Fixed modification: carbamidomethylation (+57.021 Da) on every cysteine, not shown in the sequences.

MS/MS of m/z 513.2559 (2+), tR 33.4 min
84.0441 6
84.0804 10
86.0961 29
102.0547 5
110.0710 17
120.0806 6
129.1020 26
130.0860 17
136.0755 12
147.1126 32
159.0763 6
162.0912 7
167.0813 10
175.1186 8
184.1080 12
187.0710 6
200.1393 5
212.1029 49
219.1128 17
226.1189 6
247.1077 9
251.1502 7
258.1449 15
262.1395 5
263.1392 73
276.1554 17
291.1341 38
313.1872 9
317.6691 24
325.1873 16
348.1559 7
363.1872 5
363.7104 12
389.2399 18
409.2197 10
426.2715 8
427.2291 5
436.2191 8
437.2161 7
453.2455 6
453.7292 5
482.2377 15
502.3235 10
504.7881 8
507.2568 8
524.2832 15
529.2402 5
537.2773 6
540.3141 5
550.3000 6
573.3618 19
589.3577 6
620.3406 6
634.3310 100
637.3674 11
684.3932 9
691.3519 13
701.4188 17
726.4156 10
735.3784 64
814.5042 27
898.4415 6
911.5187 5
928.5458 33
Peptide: [Delta:H(2)C(2)]-TYTPQSFR (favoured)
Assignments:
84.0441 immonium Q-NH3
120.0806 immonium F
136.0755 immonium Y
175.1186 y1
263.1392 a2
291.1341 b2
317.6691 y5 2+
409.2197 y3
537.2773 y4
634.3310 y5
735.3784 y6
898.4415 y7

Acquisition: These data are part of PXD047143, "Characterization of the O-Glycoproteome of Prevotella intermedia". Species of origin: Prevotella intermedia ATCC 25611 = DSM 20706. Recorded for this sample: strain: ATCC 25611. Peptides were generated by digestion with trypsin. Analysis was carried out on Orbitrap Fusion Lumos.